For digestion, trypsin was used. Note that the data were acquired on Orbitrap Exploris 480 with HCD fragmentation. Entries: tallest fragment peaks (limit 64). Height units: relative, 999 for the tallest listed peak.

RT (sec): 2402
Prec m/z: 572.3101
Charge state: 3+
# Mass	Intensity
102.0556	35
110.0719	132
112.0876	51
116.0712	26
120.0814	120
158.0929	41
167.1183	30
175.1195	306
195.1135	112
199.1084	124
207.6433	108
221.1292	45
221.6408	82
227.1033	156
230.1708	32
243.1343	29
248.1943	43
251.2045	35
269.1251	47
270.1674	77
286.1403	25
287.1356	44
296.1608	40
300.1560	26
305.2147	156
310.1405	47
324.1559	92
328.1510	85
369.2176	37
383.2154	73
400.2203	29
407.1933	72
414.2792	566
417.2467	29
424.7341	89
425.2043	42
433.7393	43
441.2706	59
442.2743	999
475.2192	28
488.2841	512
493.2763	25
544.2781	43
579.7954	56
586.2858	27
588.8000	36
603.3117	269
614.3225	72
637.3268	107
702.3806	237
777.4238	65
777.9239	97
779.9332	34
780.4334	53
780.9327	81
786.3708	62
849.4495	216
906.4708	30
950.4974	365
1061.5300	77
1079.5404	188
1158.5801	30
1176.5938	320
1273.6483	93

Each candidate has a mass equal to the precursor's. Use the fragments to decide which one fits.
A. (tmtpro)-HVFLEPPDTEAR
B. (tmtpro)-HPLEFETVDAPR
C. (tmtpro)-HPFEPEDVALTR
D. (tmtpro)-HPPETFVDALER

D.

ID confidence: near certain
What each peak is: y1 = 175.1195, y3 = 417.2467, y4 = 488.2841, y5 = 603.3117, y6 = 702.3806, y7 = 849.4495, y8 = 950.4974, y9 = 1079.5404, y10 = 1176.5938, y10²⁺ = 588.8000, y11 = 1273.6483, y11²⁺ = 637.3268, b1 = 442.2743, b1²⁺ = 221.6408, b2²⁺ = 270.1674, b4²⁺ = 383.2154, b5²⁺ = 433.7393, b8²⁺ = 614.3225, y1-NH3 = 158.0929, y2-NH3 = 287.1356, y3-NH3 = 400.2203, y5-NH3 = 586.2858, y9-H2O = 1061.5300, y10-H2O = 1158.5801, y10-H2O²⁺ = 579.7954, b5-H2O²⁺ = 424.7341, a1 = 414.2792, internal PP-CO = 167.1183, internal PP = 195.1135, internal PE-CO = 199.1084, internal PE = 227.1033, internal LE = 243.1343, internal VDA = 286.1403, internal DAL = 300.1560, internal PET-H2O = 310.1405, internal PPE = 324.1559, internal PET = 328.1510, internal PPET = 425.2043, internal PETF = 475.2192, E immonium = 102.0556, H immonium = 110.0719, R-NH3 immonium = 112.0876, F immonium = 120.0814, intact tag = 305.2147